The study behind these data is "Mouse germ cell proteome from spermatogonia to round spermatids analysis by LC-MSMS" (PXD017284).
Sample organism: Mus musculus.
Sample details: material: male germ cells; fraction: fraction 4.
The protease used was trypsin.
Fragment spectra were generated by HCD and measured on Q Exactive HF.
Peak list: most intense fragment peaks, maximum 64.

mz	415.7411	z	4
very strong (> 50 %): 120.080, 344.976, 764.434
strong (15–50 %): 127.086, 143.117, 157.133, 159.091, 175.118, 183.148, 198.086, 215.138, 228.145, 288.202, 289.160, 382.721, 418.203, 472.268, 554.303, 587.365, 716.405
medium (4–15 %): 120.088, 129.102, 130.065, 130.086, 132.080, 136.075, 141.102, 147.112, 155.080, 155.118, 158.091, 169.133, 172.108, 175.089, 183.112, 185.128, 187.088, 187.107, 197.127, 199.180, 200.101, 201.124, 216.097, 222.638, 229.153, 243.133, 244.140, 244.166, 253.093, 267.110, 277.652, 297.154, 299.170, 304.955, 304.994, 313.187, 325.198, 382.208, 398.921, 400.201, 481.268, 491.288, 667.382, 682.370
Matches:
#1 ALQSVVQAVPLHELR	0.99
Mods: none; Calculated mass: 1658.9468 Da; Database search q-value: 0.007; Protein's organism: Mus musculus; Precursor neutral mass: 1658.935 Da
Peak assignments:
175.118: y1+
288.202: y2+
554.303: y4+
277.652: y4++
667.382: y5+
764.434: y6+
382.721: y6++
185.128: b2+
313.187: b3+
158.091: y1-NH3+
325.198: y5-H2O++
382.208: b4-H2O+
481.268: b5-H2O+
157.133: a2+
299.170: VQA internal